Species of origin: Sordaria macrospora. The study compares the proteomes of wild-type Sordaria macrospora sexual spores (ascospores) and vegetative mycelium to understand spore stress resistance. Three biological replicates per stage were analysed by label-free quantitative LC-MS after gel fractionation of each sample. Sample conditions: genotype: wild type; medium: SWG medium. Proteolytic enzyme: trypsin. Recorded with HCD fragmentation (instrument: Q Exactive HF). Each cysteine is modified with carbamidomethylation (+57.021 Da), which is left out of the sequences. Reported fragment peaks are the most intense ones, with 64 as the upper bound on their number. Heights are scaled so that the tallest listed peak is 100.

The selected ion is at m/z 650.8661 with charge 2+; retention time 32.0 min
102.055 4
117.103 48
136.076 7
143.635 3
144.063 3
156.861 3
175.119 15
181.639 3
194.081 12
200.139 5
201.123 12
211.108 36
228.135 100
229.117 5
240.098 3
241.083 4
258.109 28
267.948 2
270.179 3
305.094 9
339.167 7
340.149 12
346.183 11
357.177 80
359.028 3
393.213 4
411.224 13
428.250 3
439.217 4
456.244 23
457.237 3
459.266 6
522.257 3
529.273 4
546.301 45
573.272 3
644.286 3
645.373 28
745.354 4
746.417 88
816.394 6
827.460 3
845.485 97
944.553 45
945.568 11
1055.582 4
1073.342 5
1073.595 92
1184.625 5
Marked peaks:
- y1+ +R, 175.119
- y3+ +GN, 346.183
- y4+ +L, 459.266
- y5+ +S, 546.301
- y6+ +V, 645.373
- y7+ +T, 746.417
- y8+ +V, 845.485
- y9+ +V, 944.553
- y10+ +E, 1073.595
- b2+ +VQ, 228.135
- b3+ +E, 357.177
- b4+ +V, 456.244
- y5-NH3+, 529.273
- y10-H2O+, 1055.582
- y11-NH3+, 1184.625
- b2-NH3+, 211.108
- b3-H2O+, 339.167
- b3-NH3+, 340.149
- b4-NH3+, 439.217
- a2+, 200.139
- a4+, 428.250
- internal VT, 201.123
- internal EV, 229.117
- internal QE-H2O, 240.098
- internal QE, 258.109
- immonium E, 102.055
Likeliest peptide: VQEVVTVSLGNR (confidence 99%)
Error: +2.3 ppm
Cleavages seen: 9 of 11
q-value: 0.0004
Source protein: Uncharacterized protein (SMACR_01474, A0A8S8ZUC3)
Organism: Sordaria macrospora
Neutral mass: 1299.718 Da
Order taken from the database: V1-Q2, G10-N11